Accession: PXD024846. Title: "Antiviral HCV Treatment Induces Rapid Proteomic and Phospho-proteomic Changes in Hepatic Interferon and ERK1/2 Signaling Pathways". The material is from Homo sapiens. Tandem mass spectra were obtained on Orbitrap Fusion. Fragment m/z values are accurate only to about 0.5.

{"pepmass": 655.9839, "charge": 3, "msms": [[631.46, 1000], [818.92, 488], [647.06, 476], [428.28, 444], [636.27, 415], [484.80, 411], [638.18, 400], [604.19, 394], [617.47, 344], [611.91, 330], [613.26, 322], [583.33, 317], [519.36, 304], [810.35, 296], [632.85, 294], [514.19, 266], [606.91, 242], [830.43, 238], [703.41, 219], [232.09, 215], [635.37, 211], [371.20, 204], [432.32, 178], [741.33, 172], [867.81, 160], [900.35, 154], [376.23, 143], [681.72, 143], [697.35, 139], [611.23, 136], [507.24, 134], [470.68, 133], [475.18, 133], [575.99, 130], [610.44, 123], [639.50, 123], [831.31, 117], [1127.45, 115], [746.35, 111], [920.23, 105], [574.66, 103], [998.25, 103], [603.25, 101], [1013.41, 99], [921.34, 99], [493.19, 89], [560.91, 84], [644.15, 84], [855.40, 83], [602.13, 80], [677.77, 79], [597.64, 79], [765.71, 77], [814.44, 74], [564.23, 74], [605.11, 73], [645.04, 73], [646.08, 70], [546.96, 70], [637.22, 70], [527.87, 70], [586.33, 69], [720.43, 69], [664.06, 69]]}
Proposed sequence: [TMT6plex]-FHVQNLS[Phospho]QVEQDGR (0.99)
Calculated mass: 1964.9308 Da
Protein match: Beta-2 adrenergic receptor (ADRB2, P07550)
Location: 240-253
Organism: Homo sapiens
Neutral mass: 1964.930 Da
What each peak is:
818.92	b_12-H3PO4 2+
428.28	b_5 2+
484.80	b_6 2+
604.19	y_5
613.26	b_3 or y_10 2+
583.33	b_8-H3PO4 2+
519.36	b_7-H3PO4 2+
810.35	b_11 2+
514.19	b_2
703.41	y_6
232.09	y_2
371.20	b_4 2+
741.33	b_4
867.81	b_12 2+
900.35	y_8-H3PO4
681.72	b_9 2+
697.35	b_10-H3PO4 2+
507.24	y_9-H3PO4 2+
475.18	y_4
1127.45	y_10-H3PO4
746.35	b_10 2+ or y_13-H3PO4 2+
998.25	y_8
1013.41	y_9-H3PO4
855.40	b_5
564.23	y_10-H3PO4 2+
605.11	y_5 M+1
586.33	y_5-H2O